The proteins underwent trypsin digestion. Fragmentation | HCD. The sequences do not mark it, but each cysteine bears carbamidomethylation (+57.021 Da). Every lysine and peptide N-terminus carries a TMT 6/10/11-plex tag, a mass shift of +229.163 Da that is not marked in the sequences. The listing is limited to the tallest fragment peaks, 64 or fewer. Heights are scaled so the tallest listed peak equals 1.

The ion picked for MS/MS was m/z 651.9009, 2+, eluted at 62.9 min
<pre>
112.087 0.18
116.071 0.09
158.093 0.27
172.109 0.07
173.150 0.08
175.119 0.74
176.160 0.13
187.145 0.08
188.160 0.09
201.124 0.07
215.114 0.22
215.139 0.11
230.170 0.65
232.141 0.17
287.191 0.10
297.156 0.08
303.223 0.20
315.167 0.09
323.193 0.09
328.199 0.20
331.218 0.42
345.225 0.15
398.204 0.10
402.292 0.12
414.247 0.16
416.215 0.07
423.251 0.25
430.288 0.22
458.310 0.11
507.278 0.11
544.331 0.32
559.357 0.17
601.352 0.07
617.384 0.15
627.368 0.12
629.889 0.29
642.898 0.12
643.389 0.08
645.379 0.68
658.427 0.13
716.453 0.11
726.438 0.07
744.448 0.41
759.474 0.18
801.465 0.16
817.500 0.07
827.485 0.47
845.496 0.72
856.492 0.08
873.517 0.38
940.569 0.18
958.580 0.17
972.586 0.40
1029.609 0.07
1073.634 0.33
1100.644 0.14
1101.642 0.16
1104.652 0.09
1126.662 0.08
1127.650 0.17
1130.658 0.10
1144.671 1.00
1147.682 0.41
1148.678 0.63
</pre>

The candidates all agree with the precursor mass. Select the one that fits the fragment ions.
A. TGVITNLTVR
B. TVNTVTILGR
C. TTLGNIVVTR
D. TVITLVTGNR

Answer: B

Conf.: 99%
Interpreted peaks: y(1) at 175.119; y(2) at 232.141; y(3) at 345.225; y(4) at 458.310; y(5) at 559.357; y(6) at 658.427; y(7) at 759.474; y(8) at 873.517; y(9) at 972.586; b(1) at 331.218; b(2) at 430.288; b(3) at 544.331; b(4) at 645.379; b(5) at 744.448; b(6) at 845.496; b(7) at 958.580; y(1)-NH3 at 158.093; y(2)-NH3 at 215.114; y(3)-NH3 at 328.199; y(8)-NH3 at 856.492; b(4)-H2O at 627.368; b(5)-H2O at 726.438; b(6)-H2O at 827.485; b(7)-H2O at 940.569; a(1) at 303.223; a(2) at 402.292; a(4) at 617.384; a(5) at 716.453; a(6) at 817.500; p-H2O(2+) at 642.898; p-NH3(2+) at 643.389; internal TI-CO at 187.145; internal TV at 201.124; internal TI at 215.139; internal VNT-H2O at 297.156; internal VNT at 315.167; internal NTVT at 416.215; R-NH3 immonium at 112.087; tag ion at 230.170